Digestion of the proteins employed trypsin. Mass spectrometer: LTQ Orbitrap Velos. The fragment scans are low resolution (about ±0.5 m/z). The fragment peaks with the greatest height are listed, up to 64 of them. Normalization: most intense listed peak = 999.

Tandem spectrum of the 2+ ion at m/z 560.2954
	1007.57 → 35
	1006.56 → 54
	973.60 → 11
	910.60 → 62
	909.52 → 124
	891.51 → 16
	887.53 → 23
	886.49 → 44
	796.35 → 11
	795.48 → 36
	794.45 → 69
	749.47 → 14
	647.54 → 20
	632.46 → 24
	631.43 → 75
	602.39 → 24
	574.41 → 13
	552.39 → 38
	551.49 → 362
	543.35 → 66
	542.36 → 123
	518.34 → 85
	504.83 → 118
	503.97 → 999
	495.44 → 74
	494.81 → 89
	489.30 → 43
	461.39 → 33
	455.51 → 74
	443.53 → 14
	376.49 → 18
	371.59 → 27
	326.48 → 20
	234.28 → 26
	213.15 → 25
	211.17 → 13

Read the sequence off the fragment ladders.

A neutral mass of 1118.576 Da follows from the precursor at m/z 560.2954 with charge 2+.

Starting from water plus a proton (19.018), the y series reads from the C-terminus:
y2 234.28: +215.26 = possibly K/Q + S, or N + T (order not shown)
y4 518.34: +284.06 = possibly F + H, or H + M(+15.99), or K/Q + R (order not shown)
y5 631.43: +113.09 = L/I
y6 794.45: +163.02 = Y
y7 909.52: +115.07 = D
y8 1006.56: +97.04 = P
Spacing between the final y ion and MH+: 113.02 = L/I

Series: b; read from: N-terminus; start: a proton (1.007):
b2 211.17: +210.16 = possibly L/I + P (order not shown)
b4 489.30: +278.13 = possibly D + Y, or F + M, or M + M(+15.99) (order not shown)
b5 602.39: +113.09 = L/I
b6 749.47: +147.08 = F
b7 886.49: +137.02 = H
b8 973.60: +87.11 = S
From the last b ion to the whole peptide (MH+ - H2O): 127.97 = K/Q

Assigned peptide LPDYLFHSK, theoretical mass 1118.576 Da. Note that the steps do not separate L from I or K from Q.

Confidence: 99%
Peak annotations: 211.17 is b2 | 234.28 is y2 | 455.51 is y7++ | 461.39 is a4 | 489.30 is b4 | 494.81 is y8-H2O++ | 503.97 is y8++ | 518.34 is y4 | 551.49 is parent-H2O++ | 602.39 is b5 | 631.43 is y5 | 632.46 is y5 isotope | 749.47 is b6 | 794.45 is y6 | 795.48 is y6 isotope | 886.49 is b7 | 887.53 is b7 isotope | 891.51 is y7-H2O | 909.52 is y7 | 910.60 is y7 isotope | 973.60 is b8 | 1006.56 is y8 | 1007.57 is y8 isotope